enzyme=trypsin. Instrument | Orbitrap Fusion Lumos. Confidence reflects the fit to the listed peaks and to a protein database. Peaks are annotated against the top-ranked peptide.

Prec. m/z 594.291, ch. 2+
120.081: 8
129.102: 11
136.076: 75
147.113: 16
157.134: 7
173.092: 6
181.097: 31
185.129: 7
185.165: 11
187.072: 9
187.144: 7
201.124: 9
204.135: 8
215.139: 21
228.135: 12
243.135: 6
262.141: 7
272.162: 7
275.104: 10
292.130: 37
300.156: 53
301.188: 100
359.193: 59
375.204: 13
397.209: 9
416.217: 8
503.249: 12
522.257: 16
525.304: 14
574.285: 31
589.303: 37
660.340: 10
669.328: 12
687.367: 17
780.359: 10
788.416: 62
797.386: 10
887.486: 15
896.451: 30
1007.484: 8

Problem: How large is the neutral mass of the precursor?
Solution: 1186.567 Da, from (m/z − 1.00728) × 2.

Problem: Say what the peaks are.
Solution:
- 120.08: Imm-F
- 129.10: y1-18
- 136.08: Imm-Y
- 147.11: y1
- 262.14: y2
- 275.10: b2-17
- 292.13: b2
- 359.19: y3
- 375.20: VQF internal
- 522.26: y4
- 669.33: y5
- 780.36: y6-17
- 797.39: y6
- 896.45: y7
- 1007.48: y8-17

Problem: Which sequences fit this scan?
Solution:
1. YQVQFYPDK (0.99)

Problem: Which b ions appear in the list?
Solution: b2.